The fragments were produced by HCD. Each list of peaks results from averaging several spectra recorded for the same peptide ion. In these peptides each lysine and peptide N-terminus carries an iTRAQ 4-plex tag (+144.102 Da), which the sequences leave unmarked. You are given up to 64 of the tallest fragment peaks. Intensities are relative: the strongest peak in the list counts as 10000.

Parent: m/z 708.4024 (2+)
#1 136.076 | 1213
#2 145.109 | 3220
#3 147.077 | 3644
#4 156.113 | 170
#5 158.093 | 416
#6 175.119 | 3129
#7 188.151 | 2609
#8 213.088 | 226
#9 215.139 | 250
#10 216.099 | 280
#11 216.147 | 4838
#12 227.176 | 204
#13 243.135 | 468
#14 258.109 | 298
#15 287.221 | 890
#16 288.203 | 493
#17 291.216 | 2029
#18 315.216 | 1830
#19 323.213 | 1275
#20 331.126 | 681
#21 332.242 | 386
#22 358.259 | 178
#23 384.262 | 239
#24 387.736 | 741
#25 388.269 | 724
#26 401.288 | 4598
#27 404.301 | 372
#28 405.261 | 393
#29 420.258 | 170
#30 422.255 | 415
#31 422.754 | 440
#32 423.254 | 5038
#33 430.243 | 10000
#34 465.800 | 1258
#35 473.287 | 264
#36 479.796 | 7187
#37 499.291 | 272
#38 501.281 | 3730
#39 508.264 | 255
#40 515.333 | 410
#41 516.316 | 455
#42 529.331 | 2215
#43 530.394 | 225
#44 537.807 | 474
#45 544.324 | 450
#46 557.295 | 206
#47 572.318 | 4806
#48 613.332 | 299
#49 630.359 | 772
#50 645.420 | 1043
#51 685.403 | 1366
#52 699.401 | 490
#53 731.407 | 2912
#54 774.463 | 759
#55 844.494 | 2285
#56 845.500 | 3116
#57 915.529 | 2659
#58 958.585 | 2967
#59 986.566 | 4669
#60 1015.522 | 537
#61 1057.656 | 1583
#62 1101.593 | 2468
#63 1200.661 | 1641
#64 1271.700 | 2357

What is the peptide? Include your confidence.
AVDAAITNDLLR (0.99)

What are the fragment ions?
145.109 intact tag; 158.093 y(1)-NH3; 175.119 y(1); 188.151 a(1); 215.139 int IT; 216.099 int TN; 216.147 b(1); 227.176 int LL; 258.109 int DAA; 287.221 a(2); 288.203 y(2); 315.216 b(2); 331.126 int TND; 384.262 y(3)-NH3; 401.288 y(3); 430.243 b(3); 473.287 a(4); 499.291 y(4)-NH3; 501.281 b(4); 516.316 y(4); 544.324 a(5); 572.318 b(5); 613.332 y(5)-NH3; 630.359 y(5); 685.403 b(6); 699.401 precursor-H2O^2; 731.407 y(6); 844.494 y(7); 915.529 y(8); 986.566 y(9); 1015.522 b(9); 1101.593 y(10); 1200.661 y(11)

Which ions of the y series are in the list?
y1, y2, y3, y4, y5, y6, y7, y8, y9, y10 and y11.

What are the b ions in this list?
b1, b2, b3, b4, b5, b6 and b9.